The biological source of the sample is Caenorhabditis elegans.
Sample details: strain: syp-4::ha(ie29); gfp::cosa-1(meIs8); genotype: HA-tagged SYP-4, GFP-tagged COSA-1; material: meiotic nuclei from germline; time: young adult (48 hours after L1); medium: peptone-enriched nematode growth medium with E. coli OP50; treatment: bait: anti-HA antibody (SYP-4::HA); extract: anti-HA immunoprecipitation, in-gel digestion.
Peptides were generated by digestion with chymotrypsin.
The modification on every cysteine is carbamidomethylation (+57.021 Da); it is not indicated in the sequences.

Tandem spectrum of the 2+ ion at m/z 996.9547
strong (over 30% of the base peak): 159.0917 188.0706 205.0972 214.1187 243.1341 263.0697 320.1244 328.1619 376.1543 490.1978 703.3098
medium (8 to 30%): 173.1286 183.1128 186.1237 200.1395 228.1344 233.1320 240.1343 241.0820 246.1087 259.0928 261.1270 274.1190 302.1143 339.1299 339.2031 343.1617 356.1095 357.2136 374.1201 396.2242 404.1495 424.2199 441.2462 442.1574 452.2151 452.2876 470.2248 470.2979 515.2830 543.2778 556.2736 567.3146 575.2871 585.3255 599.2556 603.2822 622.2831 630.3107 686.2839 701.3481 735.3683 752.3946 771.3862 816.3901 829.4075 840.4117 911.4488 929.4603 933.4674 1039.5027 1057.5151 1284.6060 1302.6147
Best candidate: EVKIDGESAQTGSLEEDW, high, 99%
Formula: C84H129N21O35
Intensity explained: 32%
Bonds covered: 9 of 17
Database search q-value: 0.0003
Source protein: Calreticulin (crt-1, P27798)
Position in protein: 178-195
Organism: Caenorhabditis elegans
Precursor neutral mass: 1991.895 Da
Order not fixed by the main ion series: E1-K3, G6-E7, S8-A9, T11-S13, L14-E16
Explained peaks: 159.0917 [Imm-W] | 205.0972 [y1] | 246.1087 [internal-TGS] | 302.1143 [y2-H2O] | 320.1244 [y2] | 339.2031 [b3-H2O] | 356.1095 [internal-EED-H2O] | 357.2136 [b3] | 374.1201 [internal-EED] | 452.2876 [b4-H2O] | 470.2979 [b4] | 567.3146 [b5-H2O] | 585.3255 [b5] | 771.3862 [b7] | 840.4117 [b8-H2O] | 911.4488 [b9-H2O] | 929.4603 [b9] | 1039.5027 [b10-H2O] | 1057.5151 [b10] | 1284.6060 [b13-H2O] | 1302.6147 [b13]